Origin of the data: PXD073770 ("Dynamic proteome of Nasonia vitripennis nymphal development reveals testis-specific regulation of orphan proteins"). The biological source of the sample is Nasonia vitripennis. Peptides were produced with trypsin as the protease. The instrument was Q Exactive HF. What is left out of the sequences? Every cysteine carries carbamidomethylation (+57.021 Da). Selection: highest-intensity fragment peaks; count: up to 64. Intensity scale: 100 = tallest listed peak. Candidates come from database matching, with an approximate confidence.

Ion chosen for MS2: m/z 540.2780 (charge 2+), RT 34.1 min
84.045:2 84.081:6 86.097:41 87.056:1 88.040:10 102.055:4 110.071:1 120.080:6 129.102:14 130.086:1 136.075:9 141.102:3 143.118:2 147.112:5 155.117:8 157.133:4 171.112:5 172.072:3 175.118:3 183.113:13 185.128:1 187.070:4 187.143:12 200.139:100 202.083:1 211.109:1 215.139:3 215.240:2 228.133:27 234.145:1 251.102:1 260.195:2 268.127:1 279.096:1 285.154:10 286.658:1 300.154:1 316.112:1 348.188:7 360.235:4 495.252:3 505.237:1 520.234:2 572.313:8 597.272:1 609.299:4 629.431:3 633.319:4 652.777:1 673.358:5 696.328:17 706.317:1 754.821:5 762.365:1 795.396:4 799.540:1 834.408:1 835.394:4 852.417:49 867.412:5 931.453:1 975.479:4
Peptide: NIGVSNFNSK (firm)
Mods: none | Molecular formula: C46H74N14O16 | Calculated mass: 1078.5407 Da | Matched intensity: 68% | Backbone bonds with an ion: 8 of 9 | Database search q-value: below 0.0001 | From protein: NADP-dependent oxidoreductase domain-containing protein (A0A7M6W5M5) | Protein positions: 185-194 | Protein's organism: Nasonia vitripennis | Order not fixed by the main ion series: N1-I2
Assigned peaks:
mz,ion
84.08,imm K-NH3
86.10,imm L/I
87.06,a1
120.08,imm F
129.10,y1-H2O
130.09,y1-NH3
147.11,y1
200.14,a2
202.08,internal SN
211.11,b2-NH3
228.13,b2
234.15,y2
268.13,b3-NH3
285.15,b3
348.19,y3
495.25,y4
609.30,y5
696.33,y6
795.40,y7
834.41,y8-H2O
835.39,y8-NH3
852.42,y8
Probable second peptide in the scan: LGEEFDEETPDGRK [z=3] - b2 171.11, b3 300.15, y3 360.24, y5 572.31, y6 673.36